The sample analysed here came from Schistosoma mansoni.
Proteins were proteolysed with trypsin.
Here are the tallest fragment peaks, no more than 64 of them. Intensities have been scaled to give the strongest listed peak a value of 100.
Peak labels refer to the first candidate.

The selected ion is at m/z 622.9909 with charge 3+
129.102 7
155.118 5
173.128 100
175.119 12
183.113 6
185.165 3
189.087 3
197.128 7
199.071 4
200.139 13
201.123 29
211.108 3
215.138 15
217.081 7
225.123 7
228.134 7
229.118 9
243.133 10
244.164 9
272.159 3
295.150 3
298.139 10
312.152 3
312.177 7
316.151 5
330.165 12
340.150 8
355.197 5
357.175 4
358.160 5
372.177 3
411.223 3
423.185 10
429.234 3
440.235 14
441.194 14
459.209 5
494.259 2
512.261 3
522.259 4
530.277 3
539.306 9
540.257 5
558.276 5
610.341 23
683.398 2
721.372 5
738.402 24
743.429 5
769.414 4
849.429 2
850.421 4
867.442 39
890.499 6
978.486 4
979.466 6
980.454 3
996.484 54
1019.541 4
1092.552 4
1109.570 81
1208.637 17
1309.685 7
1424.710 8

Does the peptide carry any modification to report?
Negative.

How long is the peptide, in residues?
Length: 16 residues.

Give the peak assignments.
[(175.119, "y1 +R"), (312.177, "y2 +H"), (440.235, "y3 +Q"), (539.306, "y4 +V"), (610.341, "y5 +A"), (738.402, "y6 +Q"), (867.442, "y7 +E"), (996.484, "y8 +E"), (1109.570, "y9 +L"), (1208.637, "y10 +V"), (1309.685, "y11 +T"), (1424.710, "y12 +D"), (201.123, "b2 +TV"), (330.165, "b3 +E"), (558.276, "b5 +LD"), (295.150, "y2-NH3"), (721.372, "y6-NH3"), (849.429, "y7-H2O"), (850.421, "y7-NH3"), (979.466, "y8-NH3"), (1092.552, "y9-NH3"), (183.113, "b2-H2O"), (312.152, "b3-H2O"), (173.128, "a2"), (189.087, "internal DT-CO"), (199.071, "internal DT-H2O"), (200.139, "internal VQ-CO"), (211.108, "internal VE-H2O"), (215.138, "internal EL-CO"), (217.081, "internal DT"), (225.123, "internal EL-H2O"), (228.134, "internal VQ"), (229.118, "internal VE"), (243.133, "internal EL"), (298.139, "internal DTV-H2O"), (316.151, "internal DTV"), (340.150, "internal ELD-H2O"), (358.160, "internal ELD"), (372.177, "internal LEE"), (429.234, "internal LDTV"), (459.209, "internal ELDT")]

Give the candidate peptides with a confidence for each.
* TVELDTVLEEQAVQHR, 0.99

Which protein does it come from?
Putative gelsolin (A0A3Q0KUI2), residues 113 to 128.

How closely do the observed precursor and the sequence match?
Theory gives m/z 622.9900; the error is then +1.4 ppm.

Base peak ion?
m/z 173.128 is labelled a2, which refers to the first 2 residues (TV), charge 1+, minus CO.